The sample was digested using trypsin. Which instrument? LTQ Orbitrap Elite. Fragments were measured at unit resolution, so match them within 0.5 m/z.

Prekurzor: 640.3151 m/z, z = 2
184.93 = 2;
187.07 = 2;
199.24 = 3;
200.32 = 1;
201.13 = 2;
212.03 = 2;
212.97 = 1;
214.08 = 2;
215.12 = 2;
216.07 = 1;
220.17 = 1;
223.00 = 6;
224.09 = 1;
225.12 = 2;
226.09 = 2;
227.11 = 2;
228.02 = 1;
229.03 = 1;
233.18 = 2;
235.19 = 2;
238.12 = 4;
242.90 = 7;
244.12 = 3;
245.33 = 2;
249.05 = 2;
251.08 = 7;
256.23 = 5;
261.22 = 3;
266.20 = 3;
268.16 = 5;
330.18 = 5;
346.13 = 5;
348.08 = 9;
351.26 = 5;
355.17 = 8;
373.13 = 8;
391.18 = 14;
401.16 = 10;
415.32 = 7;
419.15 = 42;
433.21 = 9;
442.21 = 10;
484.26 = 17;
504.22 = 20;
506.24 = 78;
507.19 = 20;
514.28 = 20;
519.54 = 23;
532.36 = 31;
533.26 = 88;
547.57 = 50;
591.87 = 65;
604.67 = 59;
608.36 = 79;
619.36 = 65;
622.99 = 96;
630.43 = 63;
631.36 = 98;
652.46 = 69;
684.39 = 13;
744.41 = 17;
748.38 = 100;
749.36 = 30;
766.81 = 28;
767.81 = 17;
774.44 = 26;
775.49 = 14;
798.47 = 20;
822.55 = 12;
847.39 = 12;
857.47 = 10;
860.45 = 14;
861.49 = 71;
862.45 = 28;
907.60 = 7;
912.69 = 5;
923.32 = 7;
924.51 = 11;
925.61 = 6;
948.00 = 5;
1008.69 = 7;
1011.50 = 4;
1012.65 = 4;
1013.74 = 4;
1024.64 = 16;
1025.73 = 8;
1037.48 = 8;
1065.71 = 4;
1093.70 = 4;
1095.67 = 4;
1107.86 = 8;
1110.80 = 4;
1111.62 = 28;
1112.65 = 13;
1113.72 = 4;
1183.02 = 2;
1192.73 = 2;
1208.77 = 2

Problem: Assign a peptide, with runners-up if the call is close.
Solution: APSYLEISSM(+15.99)R(+10.01) (confidence 99%)

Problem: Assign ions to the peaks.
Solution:
- y(6), 748.38
- parent-H2O²⁺, 631.36
- y(4), 506.24
- y(7), 861.49
- y(5), 619.36
- y(10)²⁺, 604.67
- y(3) or b(4), 419.15
- b(5), 532.36
- y(6) iso1, 749.36
- y(7) iso1, 862.45
- y(9), 1111.62
- b(7), 774.44
- y(4) iso1, 507.19
- b(5)-H2O, 514.28
- y(8), 1024.64
- a(4), 391.18
- b(7) iso1, 775.49
- y(9) iso1, 1112.65
- b(4)-H2O or y(3)-H2O, 401.16
- y(8) iso1, 1025.73
- b(3), 256.23
- y(9)-H2O, 1093.70
- b(10), 1095.67
- b(3)-H2O, 238.12